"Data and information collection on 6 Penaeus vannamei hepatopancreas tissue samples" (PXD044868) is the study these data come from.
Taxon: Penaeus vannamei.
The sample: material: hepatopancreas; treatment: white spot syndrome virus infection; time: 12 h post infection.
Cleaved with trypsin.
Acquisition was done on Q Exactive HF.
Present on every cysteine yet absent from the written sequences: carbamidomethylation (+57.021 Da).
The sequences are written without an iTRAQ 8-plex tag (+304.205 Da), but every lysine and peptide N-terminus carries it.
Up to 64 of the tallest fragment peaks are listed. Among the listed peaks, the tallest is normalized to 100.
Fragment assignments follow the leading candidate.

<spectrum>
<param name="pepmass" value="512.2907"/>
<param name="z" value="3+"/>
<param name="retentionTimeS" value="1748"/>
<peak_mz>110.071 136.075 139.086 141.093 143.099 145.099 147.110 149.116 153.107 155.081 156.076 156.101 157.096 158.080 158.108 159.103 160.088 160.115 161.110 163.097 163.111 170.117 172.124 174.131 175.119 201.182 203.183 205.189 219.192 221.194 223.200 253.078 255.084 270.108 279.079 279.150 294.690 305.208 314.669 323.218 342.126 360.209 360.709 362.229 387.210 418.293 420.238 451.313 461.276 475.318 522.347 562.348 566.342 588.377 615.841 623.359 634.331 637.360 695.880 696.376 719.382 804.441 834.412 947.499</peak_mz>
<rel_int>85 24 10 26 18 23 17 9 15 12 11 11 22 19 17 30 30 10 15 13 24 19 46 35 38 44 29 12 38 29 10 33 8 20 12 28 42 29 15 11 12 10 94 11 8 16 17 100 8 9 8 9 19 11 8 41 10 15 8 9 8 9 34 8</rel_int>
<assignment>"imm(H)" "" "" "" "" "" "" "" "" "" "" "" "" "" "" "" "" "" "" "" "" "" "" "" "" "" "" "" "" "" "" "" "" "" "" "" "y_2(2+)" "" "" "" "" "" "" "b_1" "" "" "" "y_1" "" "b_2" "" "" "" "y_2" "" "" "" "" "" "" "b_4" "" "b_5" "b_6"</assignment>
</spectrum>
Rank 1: GLEDDLHK
Chance of being right: 0.98
Chemical formula: C53[13C]14H111N17[15N]2O21
Calculated mass: 1533.8612 Da
Precursor mass error: -7.1 ppm
Matched intensity: 22%
Protein: Eukaryotic translation initiation factor 3 subunit M (C7M84_014514, A0A3R7QHA0)
Organism: Penaeus vannamei
Neutral mass: 1533.850 Da
Residues whose order the peaks leave open: E3-D4